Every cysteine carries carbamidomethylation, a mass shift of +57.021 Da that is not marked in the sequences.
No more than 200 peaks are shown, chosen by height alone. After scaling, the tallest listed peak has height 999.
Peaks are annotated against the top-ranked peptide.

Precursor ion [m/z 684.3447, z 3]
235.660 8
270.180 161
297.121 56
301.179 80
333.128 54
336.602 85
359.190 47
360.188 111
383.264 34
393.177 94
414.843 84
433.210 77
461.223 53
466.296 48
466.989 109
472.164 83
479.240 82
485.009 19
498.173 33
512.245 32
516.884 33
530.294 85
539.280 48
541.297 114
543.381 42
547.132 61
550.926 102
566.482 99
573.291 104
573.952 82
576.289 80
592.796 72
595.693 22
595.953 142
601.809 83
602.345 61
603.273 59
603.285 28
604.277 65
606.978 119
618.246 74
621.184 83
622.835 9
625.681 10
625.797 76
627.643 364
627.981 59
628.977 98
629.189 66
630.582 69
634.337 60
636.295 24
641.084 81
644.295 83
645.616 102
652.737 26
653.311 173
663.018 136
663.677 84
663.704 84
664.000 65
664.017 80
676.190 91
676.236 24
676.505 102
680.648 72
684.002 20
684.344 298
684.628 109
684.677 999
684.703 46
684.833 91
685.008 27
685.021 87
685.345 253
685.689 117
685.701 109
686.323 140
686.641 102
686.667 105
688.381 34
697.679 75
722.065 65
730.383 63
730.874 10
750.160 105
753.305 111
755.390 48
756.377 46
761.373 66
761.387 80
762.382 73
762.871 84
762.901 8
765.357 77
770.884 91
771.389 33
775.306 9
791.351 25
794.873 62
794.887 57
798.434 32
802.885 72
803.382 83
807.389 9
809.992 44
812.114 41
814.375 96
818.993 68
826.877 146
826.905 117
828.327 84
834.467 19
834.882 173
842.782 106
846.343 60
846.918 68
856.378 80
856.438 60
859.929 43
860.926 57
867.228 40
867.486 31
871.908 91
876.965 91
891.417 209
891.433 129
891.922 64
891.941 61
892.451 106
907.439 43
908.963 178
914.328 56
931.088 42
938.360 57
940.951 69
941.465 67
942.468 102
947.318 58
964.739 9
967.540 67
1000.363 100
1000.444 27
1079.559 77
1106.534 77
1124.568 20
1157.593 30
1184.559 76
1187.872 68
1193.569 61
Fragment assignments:
b3	270.180
y3	359.190
b4	383.264
b5-CH4SO	466.296
b5	530.294
y5-CH4SO	539.280
y11++	592.796
y5	603.273
y17+++	627.643
y17+++ M+1	627.981
prec+++	684.344
y14++	761.373
y15-CH4SO++	802.885
y15-CH4SO++ M+1	803.382
y15++	834.882
b16++	846.918
y8-H2O	856.378
y16++	891.433
y16++ M+1	891.941
y9-CH4SO	907.439
y17-CH4SO++	908.963
y17++	940.951
y11	1184.559
Suggested sequence: AVVLM[+15.9949]SHLGRPDGVPM[+15.9949]PDK
Estimated probability: 90%
Mods: oxidation on M5 and oxidation on M16
Chemical formula: C88H147N25O27S2
Calculated mass: 2050.0340 Da
Mass error: -10.6 ppm
Cleavages seen: 7 of 18
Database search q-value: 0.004
Order not shown by the fragments: A1-V2, S6-L8, G9-V14, P15-M16, P17-K19

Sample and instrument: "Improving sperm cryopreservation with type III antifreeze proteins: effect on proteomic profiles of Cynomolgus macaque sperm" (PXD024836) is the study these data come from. Recorded for this sample: organism: Macaca fascicularis; material: sperm. Digestion protease: trypsin. The peptides were measured on timsTOF Pro.